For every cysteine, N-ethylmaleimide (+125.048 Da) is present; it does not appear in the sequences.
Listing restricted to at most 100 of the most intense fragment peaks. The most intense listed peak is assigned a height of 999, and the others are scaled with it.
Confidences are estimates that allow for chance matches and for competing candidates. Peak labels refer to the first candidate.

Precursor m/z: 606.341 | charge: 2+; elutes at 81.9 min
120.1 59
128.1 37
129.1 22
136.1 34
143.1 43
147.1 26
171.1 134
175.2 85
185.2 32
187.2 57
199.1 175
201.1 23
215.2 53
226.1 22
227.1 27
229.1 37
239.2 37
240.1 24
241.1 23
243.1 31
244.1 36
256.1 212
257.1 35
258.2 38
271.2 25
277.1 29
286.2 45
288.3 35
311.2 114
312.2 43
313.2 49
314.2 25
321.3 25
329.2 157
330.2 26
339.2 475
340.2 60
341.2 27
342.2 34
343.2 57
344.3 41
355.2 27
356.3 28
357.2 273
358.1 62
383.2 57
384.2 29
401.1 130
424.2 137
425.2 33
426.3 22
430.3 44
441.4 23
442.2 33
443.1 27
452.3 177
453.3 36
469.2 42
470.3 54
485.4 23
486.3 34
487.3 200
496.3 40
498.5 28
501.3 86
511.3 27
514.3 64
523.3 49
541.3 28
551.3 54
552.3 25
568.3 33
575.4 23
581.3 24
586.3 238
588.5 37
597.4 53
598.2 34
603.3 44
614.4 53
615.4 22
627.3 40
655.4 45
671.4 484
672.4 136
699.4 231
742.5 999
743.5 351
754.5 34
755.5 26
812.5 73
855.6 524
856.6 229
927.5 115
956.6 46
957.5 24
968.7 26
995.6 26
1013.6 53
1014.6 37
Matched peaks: y6 at 586.3, y7 at 699.4, y5 at 487.3, y3 at 329.2, y9 at 927.5, y3-H2O at 311.2, y1 at 175.2, y8 at 812.5, b4-NH3 at 383.2, y4 at 430.3, b5-NH3 at 496.3, y6-H2O at 568.3, a5 at 485.4
Sequence: NGIDILVGTPGR, probability 0.90; alternatively TRVEANSPLPK, probability 0.05
Mods: none | Molecular formula: C52H90N16O17 | Calculated mass: 1210.6670 Da | Matched intensity: 17% | Bond coverage: 8 of 11 | Precursor neutral mass: 1210.667 Da

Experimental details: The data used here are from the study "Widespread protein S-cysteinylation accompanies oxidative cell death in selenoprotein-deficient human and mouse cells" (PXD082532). Species in the dataset: Homo sapiens and Mus musculus. Sample details: extract: in-gel tryptic digest. The digest was prepared with trypsin. The peptide ions were fragmented by HCD; the mass spectrometer was Orbitrap Fusion Lumos. Fragment tolerance: 0.5 m/z.